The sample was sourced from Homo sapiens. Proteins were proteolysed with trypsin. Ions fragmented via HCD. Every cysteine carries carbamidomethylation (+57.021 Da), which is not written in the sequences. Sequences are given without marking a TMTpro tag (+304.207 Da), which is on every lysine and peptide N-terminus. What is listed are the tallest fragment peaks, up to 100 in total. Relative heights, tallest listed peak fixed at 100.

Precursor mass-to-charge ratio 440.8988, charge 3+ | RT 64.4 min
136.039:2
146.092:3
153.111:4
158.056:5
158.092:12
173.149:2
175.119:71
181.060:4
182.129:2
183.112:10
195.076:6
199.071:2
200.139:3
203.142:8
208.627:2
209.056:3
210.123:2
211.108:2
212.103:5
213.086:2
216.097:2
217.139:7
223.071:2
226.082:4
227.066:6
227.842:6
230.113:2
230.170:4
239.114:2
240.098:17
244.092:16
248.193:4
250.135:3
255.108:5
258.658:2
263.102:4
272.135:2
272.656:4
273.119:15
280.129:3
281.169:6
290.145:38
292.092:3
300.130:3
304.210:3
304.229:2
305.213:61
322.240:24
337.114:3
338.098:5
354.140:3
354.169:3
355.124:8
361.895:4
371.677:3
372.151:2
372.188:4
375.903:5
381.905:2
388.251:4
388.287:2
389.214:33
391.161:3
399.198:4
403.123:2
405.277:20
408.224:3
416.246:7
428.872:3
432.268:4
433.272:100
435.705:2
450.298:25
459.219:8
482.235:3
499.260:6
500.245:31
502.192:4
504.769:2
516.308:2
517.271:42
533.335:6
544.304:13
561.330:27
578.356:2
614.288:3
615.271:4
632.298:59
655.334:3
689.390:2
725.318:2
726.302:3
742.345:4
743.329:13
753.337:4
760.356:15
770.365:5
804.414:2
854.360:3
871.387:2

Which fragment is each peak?
175.12 y1, 290.15 y2, 389.21 y3, 517.27 y4, 632.30 y5, 760.36 y6, 433.27 b1, 561.33 b2, 689.39 b3, 804.41 b4, 158.09 y1-17, 272.14 y2-18, 273.12 y2-17, 372.19 y3-17, 499.26 y4-18, 500.25 y4-17, 250.14 y4-18^2, 614.29 y5-18, 615.27 y5-17, 742.35 y6-18, 743.33 y6-17, 371.68 y6-18^2, 871.39 y7-17, 435.71 y7-18^2, 544.30 b2-17, 405.28 a1, 533.34 a2, 216.10 internal QD-28, 244.09 internal QD, 372.15 internal QQD, 305.21 whole tag

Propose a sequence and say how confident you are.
{"QQQDQVDR": 0.99}

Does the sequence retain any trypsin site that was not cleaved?
No.

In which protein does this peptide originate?
Non-POU domain-containing octamer-binding protein (NONO, Q15233), residues 280 to 287.

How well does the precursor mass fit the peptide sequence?
The theoretical value, m/z 440.8991, yields a relative error of -0.7 ppm.